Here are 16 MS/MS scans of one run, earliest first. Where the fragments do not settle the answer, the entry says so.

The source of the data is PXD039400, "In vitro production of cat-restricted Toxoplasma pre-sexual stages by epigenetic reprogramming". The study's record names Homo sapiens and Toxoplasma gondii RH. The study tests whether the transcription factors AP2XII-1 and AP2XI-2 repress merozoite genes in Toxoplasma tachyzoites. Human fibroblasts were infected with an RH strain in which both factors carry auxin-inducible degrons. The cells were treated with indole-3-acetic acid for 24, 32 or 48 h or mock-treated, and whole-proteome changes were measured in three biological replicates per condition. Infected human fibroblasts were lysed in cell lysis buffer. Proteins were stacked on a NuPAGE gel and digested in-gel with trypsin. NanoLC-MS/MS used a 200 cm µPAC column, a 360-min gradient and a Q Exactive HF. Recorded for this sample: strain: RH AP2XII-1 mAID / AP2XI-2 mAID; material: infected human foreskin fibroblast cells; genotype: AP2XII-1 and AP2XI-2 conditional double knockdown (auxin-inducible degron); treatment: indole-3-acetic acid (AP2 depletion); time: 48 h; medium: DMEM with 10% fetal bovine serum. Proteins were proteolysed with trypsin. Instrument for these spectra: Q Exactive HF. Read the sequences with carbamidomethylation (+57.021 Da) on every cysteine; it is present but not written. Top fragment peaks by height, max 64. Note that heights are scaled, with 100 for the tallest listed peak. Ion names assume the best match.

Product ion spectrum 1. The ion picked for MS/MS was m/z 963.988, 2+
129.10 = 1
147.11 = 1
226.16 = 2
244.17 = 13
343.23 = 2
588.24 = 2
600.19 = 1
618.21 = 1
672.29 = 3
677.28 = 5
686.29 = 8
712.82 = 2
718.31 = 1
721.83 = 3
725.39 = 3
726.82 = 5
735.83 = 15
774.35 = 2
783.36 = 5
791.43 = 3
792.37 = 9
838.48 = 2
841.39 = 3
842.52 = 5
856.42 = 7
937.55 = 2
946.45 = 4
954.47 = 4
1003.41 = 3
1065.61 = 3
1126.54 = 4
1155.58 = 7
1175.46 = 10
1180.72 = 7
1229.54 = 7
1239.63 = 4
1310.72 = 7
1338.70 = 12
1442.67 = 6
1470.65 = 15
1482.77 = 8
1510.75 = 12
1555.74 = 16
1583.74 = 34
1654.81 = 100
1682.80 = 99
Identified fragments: y1 +K (147.11); y2 +P (244.17); y3 +V (343.23); y15^2+ (791.43); b7 (618.21); b12 (1175.46); b12^2+ (588.24); b14^2+ +PV (686.29); b15 +V (1470.65); b15^2+ (735.83); b16 +L (1583.74); b16^2+ (792.37); b17 +V (1682.80); y1-H2O (129.10); y2-H2O (226.16); b7-H2O (600.19); b14-H2O^2+ (677.28); b15-H2O^2+ (726.82); b16-H2O^2+ (783.36); a16 (1555.74); a17 (1654.81)
Top hit: GDGDSGEQSEGRPVVLVPK with an M+1 precursor (confidence 0.99)

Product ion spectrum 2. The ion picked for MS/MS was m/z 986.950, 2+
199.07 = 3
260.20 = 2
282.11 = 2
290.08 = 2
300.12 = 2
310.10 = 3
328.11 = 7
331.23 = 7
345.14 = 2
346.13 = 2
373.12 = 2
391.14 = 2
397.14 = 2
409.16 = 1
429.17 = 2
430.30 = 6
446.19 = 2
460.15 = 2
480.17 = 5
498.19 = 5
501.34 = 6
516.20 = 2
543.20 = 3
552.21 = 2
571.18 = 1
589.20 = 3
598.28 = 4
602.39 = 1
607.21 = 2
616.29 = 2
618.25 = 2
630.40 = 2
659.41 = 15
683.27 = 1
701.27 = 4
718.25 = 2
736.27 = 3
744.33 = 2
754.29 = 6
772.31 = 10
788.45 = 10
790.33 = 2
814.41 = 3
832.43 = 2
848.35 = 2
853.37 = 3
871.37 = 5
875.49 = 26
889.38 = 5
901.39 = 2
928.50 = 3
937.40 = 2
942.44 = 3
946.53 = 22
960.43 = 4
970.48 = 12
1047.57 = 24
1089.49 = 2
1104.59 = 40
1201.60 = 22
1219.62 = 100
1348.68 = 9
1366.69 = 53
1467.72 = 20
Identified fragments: y2 +LK (260.20); y3 +A (331.23); y4 +V (430.30); y5 +A (501.34); y6 +T (602.39); y7 +G (659.41); y8 +E (788.45); y9 +S (875.49); y10 +A (946.53); y11 +T (1047.57); y12 +G (1104.59); y13 +N(deam) (1219.62); y14 +F (1366.69); y15 +T (1467.72); b3 +ESE (346.13); b5 +CT (607.21); y14-H2O (1348.68); b2-H2O (199.07); b3-H2O (328.11); b5-H2O (589.20); int. EC (290.08); int. N(deam)GTA (345.14); int. CTF (409.16)
Top hit: ESECTFN(deam)GTASEGTAVALK (confidence 0.99)

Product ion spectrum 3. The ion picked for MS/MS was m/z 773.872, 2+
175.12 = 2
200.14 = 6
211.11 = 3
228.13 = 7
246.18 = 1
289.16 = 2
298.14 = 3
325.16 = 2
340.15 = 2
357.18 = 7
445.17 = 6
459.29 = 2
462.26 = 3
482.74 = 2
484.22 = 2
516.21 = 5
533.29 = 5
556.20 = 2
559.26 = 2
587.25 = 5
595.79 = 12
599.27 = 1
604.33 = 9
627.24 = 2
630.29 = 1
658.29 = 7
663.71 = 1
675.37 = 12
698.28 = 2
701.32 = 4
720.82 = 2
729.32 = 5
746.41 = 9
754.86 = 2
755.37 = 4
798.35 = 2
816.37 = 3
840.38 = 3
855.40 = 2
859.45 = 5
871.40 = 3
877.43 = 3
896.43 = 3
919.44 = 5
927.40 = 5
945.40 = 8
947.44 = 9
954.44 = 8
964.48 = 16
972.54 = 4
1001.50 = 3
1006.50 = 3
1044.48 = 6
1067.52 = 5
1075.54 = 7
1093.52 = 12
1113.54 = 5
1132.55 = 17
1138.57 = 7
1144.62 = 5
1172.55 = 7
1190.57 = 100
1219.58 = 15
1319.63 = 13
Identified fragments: y2 +VK (246.18); y4 +SE (462.26); y5 +A (533.29); y6 +A (604.33); y7 +A (675.37); y8 +A (746.41); y9 +W(diox) (964.48); y9^2+ (482.74); y10 +E (1093.52); y11 +P (1190.57); y11^2+ (595.79); b2 +NL (228.13); b3 +E (357.18); y9-NH3 (947.44); y11-H2O (1172.55); b2-NH3 (211.11); b3-NH3 (340.15); a2 (200.14); int. PEW(diox) (445.17); int. PEW(diox)A (516.21); int. PEW(diox)AA (587.25); int. PEW(diox)AAA (658.29)
Top hit: NLEPEW(diox)AAAASEVK (confidence 0.90)

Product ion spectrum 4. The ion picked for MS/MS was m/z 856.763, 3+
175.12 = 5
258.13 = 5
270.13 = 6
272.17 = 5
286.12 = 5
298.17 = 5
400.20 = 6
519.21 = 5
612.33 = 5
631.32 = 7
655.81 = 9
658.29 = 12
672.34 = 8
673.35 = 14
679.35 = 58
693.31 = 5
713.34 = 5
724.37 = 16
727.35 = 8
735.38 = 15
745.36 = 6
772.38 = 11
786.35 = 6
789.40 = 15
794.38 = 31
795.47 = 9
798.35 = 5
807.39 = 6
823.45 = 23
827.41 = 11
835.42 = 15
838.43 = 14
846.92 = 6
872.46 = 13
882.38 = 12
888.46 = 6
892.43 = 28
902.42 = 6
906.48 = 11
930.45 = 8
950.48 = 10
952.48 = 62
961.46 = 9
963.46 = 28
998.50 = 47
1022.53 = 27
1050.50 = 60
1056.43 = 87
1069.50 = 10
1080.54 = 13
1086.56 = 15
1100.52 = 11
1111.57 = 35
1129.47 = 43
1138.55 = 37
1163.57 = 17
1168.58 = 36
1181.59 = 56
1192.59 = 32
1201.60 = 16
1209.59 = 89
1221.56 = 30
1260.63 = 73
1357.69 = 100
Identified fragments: y1 +R (175.12); y6 (631.32); y7 +N (745.36); y8 +F (892.43); y9 +A (963.46); y10 +S (1050.50); y11 +I (1163.57); y12 +P (1260.63); y13 +P (1357.69); y13^2+ (679.35); b3 +QRD (400.20); b6 +PLN (724.37); b7 +V (823.45); b8 +E (952.48); b9 +Q (1080.54); b10 +E (1209.59); y7-H2O (727.35); a10 (1181.59)
Top hit: QRDPLNVEQEPPISAFNQGPSSR with an M+2 precursor (confidence 0.99)

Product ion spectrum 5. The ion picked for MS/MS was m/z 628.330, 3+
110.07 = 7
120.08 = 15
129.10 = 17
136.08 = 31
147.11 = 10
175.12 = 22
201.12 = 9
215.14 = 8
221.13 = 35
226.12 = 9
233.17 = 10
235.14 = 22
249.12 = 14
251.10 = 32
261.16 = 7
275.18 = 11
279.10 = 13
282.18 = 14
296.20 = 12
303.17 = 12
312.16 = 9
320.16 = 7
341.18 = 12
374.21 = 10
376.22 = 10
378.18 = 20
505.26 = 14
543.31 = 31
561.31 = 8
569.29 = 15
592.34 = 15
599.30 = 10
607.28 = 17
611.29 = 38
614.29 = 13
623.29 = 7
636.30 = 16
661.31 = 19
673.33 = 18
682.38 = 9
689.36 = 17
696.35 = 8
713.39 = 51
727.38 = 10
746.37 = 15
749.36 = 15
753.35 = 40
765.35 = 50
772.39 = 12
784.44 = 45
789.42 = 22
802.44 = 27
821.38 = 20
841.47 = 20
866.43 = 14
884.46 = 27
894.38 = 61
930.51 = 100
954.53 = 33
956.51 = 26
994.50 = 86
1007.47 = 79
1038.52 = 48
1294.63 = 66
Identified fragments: y1 +K (147.11); y4 +AAS (376.22); y5 +E (505.26); y6 +M (636.30); y7 +E (765.35); y8 +E (894.38); y9 +L (1007.47); b12^2+ (689.36); y1-H2O (129.10); Imm-F (120.08)
Top hit: SRAGVRTFLEEMEAASK with an M+1 precursor (confidence 0.85)

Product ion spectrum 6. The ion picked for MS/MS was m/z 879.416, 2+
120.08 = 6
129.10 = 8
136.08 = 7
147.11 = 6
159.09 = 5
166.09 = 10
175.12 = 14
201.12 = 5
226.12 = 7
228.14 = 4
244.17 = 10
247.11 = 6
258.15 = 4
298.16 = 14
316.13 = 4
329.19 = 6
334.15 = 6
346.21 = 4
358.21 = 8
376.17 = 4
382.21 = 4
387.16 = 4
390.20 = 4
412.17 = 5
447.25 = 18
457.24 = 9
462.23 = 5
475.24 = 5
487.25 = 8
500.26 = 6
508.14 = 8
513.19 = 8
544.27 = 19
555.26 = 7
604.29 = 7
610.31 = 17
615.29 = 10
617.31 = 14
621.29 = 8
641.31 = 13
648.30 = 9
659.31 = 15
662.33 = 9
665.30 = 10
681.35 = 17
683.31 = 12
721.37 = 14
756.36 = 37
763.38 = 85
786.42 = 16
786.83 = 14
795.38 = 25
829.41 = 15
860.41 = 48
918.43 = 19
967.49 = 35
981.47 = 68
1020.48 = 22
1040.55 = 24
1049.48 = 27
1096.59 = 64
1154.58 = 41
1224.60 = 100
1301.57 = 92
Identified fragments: y1 +K (147.11); y3 +QA (346.21); y4 +T (447.25); y5 +Y (610.31); y6 +A (681.35); y8 +WN (981.47); y10 +GW (1224.60); b2 +VM(ox) (247.11); b3 +S (334.15); y1-H2O (129.10); y2-NH3 (201.12); y3-NH3 (329.19); y10-NH3^2+ (604.29); b3-H2O (316.13); Imm-Y (136.08); Imm-W (159.09)
Top hit: VM(ox)SAQGWWNAYTQAK with an M+1 precursor (confidence 0.99)

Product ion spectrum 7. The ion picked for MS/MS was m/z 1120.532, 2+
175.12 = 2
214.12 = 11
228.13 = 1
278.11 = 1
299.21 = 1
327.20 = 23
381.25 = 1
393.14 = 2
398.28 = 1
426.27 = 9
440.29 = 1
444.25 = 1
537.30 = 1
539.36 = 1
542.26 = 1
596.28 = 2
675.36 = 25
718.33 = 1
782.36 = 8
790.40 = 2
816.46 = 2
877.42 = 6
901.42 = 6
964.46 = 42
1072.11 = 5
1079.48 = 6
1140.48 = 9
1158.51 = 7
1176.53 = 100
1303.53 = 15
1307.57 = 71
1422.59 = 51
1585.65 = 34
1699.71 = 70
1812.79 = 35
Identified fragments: y1 +R (175.12); y5 (675.36); y7 +SD (877.42); y8 +S (964.46); y9 +D (1079.48); y10 +P (1176.53); y11 +M (1307.57); y12 +D (1422.59); y13 +Y (1585.65); y14 +N (1699.71); y15 +I (1812.79); b2 +VN (214.12); b3 +I (327.20); b4 +V (426.27); b5 +I (539.36); b7 +NY (816.46); y10-H2O (1158.51); a3 (299.21); a4 (398.28); int. NI (228.13); int. NY (278.11); int. NYD (393.14); int. NIVI (440.29)
Top hit: VNIVINYDMPDSSDSYLHR with an M+2 precursor (confidence 0.99)

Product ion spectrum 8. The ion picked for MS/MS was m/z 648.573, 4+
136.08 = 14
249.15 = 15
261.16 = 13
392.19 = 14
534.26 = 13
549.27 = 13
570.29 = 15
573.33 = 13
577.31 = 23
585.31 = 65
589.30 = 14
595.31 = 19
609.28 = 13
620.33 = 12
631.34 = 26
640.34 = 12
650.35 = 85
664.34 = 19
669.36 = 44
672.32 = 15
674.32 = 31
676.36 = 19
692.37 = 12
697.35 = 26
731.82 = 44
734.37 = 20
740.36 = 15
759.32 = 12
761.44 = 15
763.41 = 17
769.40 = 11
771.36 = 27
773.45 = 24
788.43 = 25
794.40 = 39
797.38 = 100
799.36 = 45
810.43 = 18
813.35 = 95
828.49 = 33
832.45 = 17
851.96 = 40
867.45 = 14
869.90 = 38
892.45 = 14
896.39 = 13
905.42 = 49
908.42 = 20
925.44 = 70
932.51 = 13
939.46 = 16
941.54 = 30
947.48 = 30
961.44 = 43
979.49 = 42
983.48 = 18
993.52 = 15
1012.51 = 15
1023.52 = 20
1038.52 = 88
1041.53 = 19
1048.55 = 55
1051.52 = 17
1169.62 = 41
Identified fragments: y5 (589.30); y8 +EQD (961.44); y11^2+ +EEK (674.32); y12^2+ +D (731.82); y13^2+ +Y (813.35); y14^2+ +L (869.90); y15^2+ +A (905.42); b6 (570.29); b7 +V (669.36); Imm-Y (136.08)
Top hit: TPNGSIVIALYDEEKEQDKGNS(fo)R (confidence 0.30); or TPNGSIVIALYDEEKEQDK(fo)GNSR (confidence 0.05)
Localization is not certain.

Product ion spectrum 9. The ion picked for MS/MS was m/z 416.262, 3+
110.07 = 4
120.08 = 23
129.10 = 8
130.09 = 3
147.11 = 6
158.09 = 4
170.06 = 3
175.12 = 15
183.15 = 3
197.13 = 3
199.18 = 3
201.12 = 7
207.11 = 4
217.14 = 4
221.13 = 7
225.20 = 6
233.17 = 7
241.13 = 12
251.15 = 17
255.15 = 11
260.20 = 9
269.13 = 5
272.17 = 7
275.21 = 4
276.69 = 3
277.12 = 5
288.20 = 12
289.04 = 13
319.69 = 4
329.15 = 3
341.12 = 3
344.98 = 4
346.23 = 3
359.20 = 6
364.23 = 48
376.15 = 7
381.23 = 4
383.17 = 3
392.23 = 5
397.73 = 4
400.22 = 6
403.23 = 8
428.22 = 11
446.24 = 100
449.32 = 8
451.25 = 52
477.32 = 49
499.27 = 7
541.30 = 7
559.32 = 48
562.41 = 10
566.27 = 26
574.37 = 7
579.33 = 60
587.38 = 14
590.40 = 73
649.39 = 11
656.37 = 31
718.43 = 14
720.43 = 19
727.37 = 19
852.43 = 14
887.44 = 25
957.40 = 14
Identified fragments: y1 +R (175.12); y2 +P (272.17); y3 +S (359.20); y4 +S (446.24); y5 +L (559.32); y6 +P (656.37); b2 +LH (251.15); b3 +L (364.23); b4 +L (477.32); b5 +L (590.40); y1-NH3 (158.09); y2-NH3 (255.15); y6-H2O^2+ (319.69); b3-H2O (346.23); a4 (449.32); a5 (562.41); int. LS (201.12); Imm-H (110.07)
Top hit: LHLLLPLSSPR with an M+1 precursor (confidence 0.99)

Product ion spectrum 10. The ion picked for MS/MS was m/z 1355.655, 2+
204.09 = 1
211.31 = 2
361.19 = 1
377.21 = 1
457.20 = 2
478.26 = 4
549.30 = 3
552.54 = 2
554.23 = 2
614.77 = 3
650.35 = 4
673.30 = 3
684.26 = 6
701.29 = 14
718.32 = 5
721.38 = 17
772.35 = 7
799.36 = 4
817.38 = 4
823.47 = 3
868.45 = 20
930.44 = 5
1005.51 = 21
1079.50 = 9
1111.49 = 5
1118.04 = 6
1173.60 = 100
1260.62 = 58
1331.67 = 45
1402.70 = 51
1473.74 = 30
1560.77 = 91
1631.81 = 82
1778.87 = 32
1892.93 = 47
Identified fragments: y3 +TTR (377.21); y4 +T (478.26); y5 +A (549.30); y6 +T (650.35); y7 +A (721.38); y8 +F (868.45); y9 +H (1005.51); y11 +PA (1173.60); y12 +S (1260.62); y13 +A (1331.67); y14 +A (1402.70); y15 +A (1473.74); y16 +S (1560.77); y17 +A (1631.81); y18 +F (1778.87); y19 +N (1892.93); y22^2+ +NEV (1118.04); b4 (361.19); b7 +NNE (718.32); b8 +V (817.38); b7-NH3 (701.29); int. NNEV (457.20)
Top hit: GGVFNNEVNFASAAASPAHFATATTTR with an M+1 precursor (confidence 0.99)

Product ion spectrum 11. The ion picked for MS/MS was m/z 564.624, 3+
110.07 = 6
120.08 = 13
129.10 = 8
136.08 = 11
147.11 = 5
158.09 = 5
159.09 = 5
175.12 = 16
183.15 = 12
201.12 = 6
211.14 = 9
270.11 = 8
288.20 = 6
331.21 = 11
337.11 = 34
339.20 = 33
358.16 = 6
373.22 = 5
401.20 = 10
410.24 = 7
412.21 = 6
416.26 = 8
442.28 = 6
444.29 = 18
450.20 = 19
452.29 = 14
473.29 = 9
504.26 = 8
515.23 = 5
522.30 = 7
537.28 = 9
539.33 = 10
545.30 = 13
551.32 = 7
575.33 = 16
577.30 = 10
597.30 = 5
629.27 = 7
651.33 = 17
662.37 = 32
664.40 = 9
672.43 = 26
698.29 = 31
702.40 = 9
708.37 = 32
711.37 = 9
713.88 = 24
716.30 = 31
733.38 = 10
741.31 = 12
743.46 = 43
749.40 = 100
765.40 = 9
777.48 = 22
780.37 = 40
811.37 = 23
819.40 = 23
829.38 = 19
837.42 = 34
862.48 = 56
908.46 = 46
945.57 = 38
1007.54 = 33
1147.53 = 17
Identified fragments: y1 +R (175.12); y3 +GV (331.21); y4 +L (444.29); y5 +M (575.33); y6 +S (662.37); y7 +S (749.40); y8 +L (862.48); b4 (515.23); b5 +N (629.27); b6 +S (716.30); b7 +I (829.38); y1-NH3 (158.09); b6-H2O (698.29); b7-H2O (811.37); Imm-H (110.07); Imm-F (120.08)
Top hit: TFEHNSILSSMLGVR with an M+1 precursor (confidence 0.99)

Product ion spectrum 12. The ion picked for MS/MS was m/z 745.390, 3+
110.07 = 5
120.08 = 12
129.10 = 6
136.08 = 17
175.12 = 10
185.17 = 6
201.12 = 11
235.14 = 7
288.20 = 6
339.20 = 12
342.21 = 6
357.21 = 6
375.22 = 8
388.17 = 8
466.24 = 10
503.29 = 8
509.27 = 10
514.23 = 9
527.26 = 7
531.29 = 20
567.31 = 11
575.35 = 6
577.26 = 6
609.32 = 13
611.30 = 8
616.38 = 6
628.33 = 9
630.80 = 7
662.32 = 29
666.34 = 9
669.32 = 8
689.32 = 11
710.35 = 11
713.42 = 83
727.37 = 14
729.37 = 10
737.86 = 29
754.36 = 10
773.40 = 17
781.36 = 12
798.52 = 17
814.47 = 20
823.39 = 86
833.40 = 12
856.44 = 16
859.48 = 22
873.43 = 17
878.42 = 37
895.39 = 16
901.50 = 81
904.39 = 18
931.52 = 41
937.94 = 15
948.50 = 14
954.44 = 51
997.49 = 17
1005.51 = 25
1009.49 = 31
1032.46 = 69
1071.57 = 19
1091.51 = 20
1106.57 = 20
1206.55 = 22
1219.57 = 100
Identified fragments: y3 +LDK (375.22); y4 +Q (503.29); y6 +PL (713.42); y6^2+ (357.21); y7 +T (814.47); y8 +S (901.50); b8 (873.43); b10 +MS (1091.51); b12 +AG (1219.57); b14^2+ +LS (710.35); y1-H2O (129.10); y18-H2O^2+ (948.50); a2 (235.14); int. PLQ (339.20); int. PLQLD (567.31); Imm-H (110.07); Imm-Y (136.08)
Top hit: YVGLAHMTMSAGLSTPLQLDK with an M+1 precursor (confidence 0.90)

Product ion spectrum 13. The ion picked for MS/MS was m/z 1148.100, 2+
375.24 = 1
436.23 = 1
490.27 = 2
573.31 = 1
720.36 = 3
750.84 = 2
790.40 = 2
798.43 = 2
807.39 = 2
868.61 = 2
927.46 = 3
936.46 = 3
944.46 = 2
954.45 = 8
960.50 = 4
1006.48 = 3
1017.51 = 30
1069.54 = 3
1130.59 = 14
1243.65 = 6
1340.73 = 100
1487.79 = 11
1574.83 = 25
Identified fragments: y3 +NFR (436.23); y8 (960.50); y9 +G (1017.51); y10 +L (1130.59); y12 +PL (1340.73); y13 +F (1487.79); y14 +S (1574.83); b3 +KFV (375.24); b4 +D (490.27); b6 +TE (720.36); b7 +S (807.39); b8 +F (954.45); b5-H2O (573.31); b8-H2O (936.46)
Top hit: KFVDTESFPLLGPINAENFR with an M+1 precursor (confidence 0.90)

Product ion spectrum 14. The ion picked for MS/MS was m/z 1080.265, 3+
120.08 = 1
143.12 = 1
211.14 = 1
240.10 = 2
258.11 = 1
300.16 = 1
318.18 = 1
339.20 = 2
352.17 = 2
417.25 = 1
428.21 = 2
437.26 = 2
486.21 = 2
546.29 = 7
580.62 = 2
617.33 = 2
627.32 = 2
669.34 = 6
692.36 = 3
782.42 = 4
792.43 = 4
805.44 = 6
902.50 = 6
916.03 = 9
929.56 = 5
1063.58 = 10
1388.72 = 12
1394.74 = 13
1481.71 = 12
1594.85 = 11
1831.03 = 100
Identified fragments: y6 (546.29); y7 +A (617.33); y10 +LAT (902.50); y15 (1394.74); y19 (1831.03); y19^2+ (916.03); b3 +GIE (300.16); b4 +Q (428.21); a2 (143.12); int. PI (211.14); int. EQ-H2O (240.10); int. EQ (258.11); int. PIQ (339.20); int. PIQMQA (669.34)
Top hit: GIEQPTPIQMQAIPLLLGGQHLLATAPTGSGK with an M+1 precursor (confidence 0.60)

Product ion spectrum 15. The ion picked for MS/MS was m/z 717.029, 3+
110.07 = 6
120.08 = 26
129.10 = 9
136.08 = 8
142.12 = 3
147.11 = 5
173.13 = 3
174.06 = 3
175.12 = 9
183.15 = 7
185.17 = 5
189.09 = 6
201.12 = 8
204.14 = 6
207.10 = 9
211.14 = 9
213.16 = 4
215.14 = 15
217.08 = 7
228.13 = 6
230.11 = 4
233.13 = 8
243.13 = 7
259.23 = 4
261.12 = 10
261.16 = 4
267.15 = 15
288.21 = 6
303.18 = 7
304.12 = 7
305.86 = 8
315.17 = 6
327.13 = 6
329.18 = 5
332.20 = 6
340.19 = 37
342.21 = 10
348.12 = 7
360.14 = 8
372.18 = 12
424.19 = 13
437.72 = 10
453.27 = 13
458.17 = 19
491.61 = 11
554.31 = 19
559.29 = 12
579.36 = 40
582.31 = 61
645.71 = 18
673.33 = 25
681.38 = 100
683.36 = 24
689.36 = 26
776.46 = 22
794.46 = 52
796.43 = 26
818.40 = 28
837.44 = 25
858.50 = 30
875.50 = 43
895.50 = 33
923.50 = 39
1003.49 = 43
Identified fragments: -
Top hit: unassigned

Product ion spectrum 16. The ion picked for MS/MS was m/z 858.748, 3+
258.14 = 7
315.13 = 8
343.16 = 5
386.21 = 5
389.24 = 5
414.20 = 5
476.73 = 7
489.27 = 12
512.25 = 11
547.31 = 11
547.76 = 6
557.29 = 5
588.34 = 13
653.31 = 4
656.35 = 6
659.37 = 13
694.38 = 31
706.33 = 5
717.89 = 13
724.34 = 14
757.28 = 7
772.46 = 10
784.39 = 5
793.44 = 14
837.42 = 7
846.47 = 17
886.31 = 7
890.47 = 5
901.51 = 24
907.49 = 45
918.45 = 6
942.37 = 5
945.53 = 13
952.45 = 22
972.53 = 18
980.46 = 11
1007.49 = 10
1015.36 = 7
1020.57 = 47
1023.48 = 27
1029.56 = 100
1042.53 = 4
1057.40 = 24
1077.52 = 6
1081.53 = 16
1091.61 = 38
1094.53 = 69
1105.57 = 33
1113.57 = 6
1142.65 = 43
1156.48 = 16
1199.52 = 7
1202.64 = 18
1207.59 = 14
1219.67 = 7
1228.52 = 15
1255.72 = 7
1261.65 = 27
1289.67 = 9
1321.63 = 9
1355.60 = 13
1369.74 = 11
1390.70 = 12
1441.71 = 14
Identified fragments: y3 +LEK (389.24); y5 +SA (547.31); y6 +F (694.38); y7 +V (793.44); y8 +N (907.49); y9 +L (1020.57); y10 +A (1091.61); y11 +Q (1219.67); y18^2+ (1007.49); b4 (315.13); b5 +V (414.20); b10 (1057.40); b11 +V (1156.48); y8-NH3 (890.47); y11-NH3 (1202.64); a5 (386.21); int. GGEV (343.16)
Top hit: AGGEVFTDEEVAQQALNVFSALEK + a sodium ion in place of a proton (+21.982 Da) (site open) (confidence 0.90)